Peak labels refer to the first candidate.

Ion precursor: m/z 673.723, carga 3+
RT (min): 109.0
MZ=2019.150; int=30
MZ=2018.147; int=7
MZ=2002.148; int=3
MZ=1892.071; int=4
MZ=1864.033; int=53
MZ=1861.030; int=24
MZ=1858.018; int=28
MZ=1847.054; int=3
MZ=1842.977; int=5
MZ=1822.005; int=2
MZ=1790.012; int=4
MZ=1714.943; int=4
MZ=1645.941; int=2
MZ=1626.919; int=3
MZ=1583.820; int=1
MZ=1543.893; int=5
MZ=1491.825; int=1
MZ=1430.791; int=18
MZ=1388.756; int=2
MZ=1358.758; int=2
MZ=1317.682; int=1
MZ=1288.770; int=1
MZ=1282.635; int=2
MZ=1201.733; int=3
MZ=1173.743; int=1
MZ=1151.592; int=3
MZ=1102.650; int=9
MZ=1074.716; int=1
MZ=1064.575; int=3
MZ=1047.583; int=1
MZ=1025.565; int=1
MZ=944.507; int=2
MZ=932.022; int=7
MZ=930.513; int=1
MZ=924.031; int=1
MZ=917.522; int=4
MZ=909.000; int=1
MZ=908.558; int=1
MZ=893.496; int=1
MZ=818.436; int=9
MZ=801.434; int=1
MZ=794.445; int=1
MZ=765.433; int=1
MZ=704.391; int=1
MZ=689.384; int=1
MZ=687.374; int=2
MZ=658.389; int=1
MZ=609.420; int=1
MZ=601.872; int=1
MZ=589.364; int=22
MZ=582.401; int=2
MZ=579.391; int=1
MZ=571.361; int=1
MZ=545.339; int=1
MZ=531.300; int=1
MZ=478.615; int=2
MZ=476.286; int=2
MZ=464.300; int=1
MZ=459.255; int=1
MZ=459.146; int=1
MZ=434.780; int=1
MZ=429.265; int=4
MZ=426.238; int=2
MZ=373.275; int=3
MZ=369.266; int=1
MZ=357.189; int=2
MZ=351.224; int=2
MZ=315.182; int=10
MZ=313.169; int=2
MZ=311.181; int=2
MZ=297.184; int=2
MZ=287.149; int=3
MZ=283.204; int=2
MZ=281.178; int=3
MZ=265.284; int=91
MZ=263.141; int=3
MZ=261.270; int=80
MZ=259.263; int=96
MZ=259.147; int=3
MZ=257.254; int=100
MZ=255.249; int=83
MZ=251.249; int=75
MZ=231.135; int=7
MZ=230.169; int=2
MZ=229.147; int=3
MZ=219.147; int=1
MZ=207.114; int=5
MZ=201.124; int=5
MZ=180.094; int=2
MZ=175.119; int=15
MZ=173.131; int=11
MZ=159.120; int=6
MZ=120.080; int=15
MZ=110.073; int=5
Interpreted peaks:
175.119 → y1 +R
476.286 → y4 +TVT
589.364 → y5 +L
704.391 → y6 +D
818.436 → y7 +N
917.522 → y8 +V
459.255 → y8 2+
1064.575 → y9 +F
1151.592 → y10 +S
1282.635 → y11 +M
369.266 → b1 2+ +[TMTpro]-K[TMTpro]
434.780 → b2 2+ +M
1102.650 → b4 +SF
1201.733 → b5 +V
658.389 → b6 2+ +N
1430.791 → b7 +D
1543.893 → b8 +L
571.361 → y5-H2O
687.374 → y6-NH3
1626.919 → b9-H2O
2019.150 → p
120.080 → immonium F
Proposed peptides:
- [TMTpro]-K[TMTpro]MSFVNDLTVTR | highly likely
Modified residues: a TMTpro tag on the N-terminus and a TMTpro tag on K1 | Calculated mass: 2018.1480 Da | Share of listed intensity explained: 16% | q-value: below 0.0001 | Protein: Adipocyte plasma membrane-associated protein (Apmap, G3H6Z8) | Observed mass: 2018.147 Da | Order not fixed by the main ion series: T9-T11

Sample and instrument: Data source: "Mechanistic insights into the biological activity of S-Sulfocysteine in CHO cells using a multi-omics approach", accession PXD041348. Sample: Cricetulus griseus. Digestion protease: trypsin. Instrument: timsTOF Pro.